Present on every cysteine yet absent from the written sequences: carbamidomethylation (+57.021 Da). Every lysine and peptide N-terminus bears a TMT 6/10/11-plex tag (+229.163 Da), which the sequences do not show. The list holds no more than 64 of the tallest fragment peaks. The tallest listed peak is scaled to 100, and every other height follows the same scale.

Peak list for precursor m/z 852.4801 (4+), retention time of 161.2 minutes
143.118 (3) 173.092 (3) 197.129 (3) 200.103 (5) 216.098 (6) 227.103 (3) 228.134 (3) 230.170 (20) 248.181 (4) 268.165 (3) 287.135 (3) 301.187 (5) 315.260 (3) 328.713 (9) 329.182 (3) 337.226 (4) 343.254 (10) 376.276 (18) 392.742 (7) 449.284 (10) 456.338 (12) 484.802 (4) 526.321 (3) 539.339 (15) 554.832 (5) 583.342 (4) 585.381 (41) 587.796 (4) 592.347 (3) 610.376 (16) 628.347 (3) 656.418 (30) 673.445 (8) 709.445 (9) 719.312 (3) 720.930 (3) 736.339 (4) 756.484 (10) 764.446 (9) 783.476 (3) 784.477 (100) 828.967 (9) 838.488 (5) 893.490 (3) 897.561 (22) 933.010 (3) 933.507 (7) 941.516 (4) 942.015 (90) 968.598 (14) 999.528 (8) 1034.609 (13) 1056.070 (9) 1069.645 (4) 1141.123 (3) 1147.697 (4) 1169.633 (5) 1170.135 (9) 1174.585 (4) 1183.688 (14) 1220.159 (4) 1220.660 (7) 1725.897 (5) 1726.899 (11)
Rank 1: LLEAQIATGGIIDPEESHRLPVEVAYK 99%
PTMs: only the fixed ones; Formula: C148[13C]8H254N36[15N]2O46; Monoisotopic mass: 3405.8914 Da; Precursor mass error: -0.0 ppm; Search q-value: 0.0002; Measured neutral mass: 3405.891 Da
Annotation: y1 = 376.276, y2 = 539.339, y3 = 610.376, y4 = 709.445, y5 = 838.488, y7 = 1034.609, y8 = 1147.697, y10 2+ = 720.930, y11 2+ = 764.446, y12 2+ = 828.967, y13 2+ = 893.490, y14 2+ = 942.015, y14 3+ = 628.347, y15 2+ = 999.528, y16 2+ = 1056.070, y18 2+ = 1141.123, y19 2+ = 1169.633, y20 2+ = 1220.159, y24 3+ = 941.516, b1 = 343.254, b2 = 456.338, b3 = 585.381, b4 = 656.418, b5 = 784.477, b6 = 897.561, b7 = 968.598, b8 = 1069.645, b10 = 1183.688, y14-H2O 2+ = 933.010, y14-NH3 2+ = 933.507, a1 = 315.260, a5 = 756.484, int. AT = 173.092, int. PV = 197.129, int. AQ = 200.103, int. TGG = 216.098, int. PE = 227.103, int. GGI = 228.134, int. ATGG = 287.135, int. TGGI = 329.182, int. PEESHR = 736.339, tag ion = 230.170, y19 2+ M+1 = 1170.135, y20 2+ M+1 = 1220.660

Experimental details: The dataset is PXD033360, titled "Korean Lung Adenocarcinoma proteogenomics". This one is from Homo sapiens. Sample conditions: material: lung tissue; clinical group: never-smoker lung adenocarcinoma without EGFR or ALK alteration; extract: tryptic peptides, high-pH reversed-phase fraction, global proteome; fraction: 19. The peptides result from digestion with trypsin. Spectra from Q Exactive, fragmentation method HCD.